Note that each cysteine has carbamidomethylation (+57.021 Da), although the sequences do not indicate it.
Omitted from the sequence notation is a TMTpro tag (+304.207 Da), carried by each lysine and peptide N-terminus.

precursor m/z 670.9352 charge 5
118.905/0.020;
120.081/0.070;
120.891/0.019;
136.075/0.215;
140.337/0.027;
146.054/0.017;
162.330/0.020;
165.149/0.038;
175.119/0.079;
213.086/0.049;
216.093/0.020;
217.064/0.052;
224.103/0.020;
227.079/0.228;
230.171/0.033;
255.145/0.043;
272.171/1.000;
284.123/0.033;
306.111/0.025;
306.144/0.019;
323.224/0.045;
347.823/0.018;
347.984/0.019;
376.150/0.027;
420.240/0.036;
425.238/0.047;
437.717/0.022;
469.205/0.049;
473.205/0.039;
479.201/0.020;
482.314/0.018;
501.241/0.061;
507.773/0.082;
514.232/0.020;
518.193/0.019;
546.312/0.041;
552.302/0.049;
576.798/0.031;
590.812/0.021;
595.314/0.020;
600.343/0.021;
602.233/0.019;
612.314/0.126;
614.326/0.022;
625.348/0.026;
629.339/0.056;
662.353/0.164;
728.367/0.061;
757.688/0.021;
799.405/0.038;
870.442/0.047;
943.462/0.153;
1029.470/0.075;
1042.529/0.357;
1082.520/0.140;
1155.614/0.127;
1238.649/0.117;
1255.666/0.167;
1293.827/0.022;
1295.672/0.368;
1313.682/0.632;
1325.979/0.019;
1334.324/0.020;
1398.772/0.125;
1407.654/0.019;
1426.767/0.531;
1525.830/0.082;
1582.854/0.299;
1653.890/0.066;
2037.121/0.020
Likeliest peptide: DAHPM(ox)AVLTGLVGAM(ox)SAFYPDAANINDPR (confidence 0.99)
Modifications: oxidation on M5 and oxidation on M15
Molecular formula: C140[13C]7H229N37[15N]2O46S2
Precursor error: +0.0 ppm
Explained intensity: 74%
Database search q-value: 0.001
Order not fixed by the main ion series: A2-A6, T9-G10, M15-Y19, P20-D21, N26-D27
Peaks accounted for:
120.08: immonium F
136.08: immonium Y
175.12: y1
213.09: internal-PD
255.15: y2-NH3
272.17: y2
284.12: internal-PDA
306.11: internal-AM(ox)S
306.14: internal-SAF
376.15: internal-YPD
420.24: b1
469.21: internal-SAFY
501.24: y4
600.34: a3
614.33: y5
728.37: y6
799.41: y7
870.44: y8
943.46: b6
1042.53: b7
1082.52: y10
1155.61: b8
1238.65: b9-H2O
1295.67: b10-H2O
1313.68: b10
1398.77: a11
1426.77: b11
1525.83: b12
1582.85: b13
1653.89: b14

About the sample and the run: The peptides come from proteins digested with trypsin. Acquisition instrument: Orbitrap Exploris 480. Peaks come from MaxQuant's processed lists, in which most multiply charged fragments are given as 1+.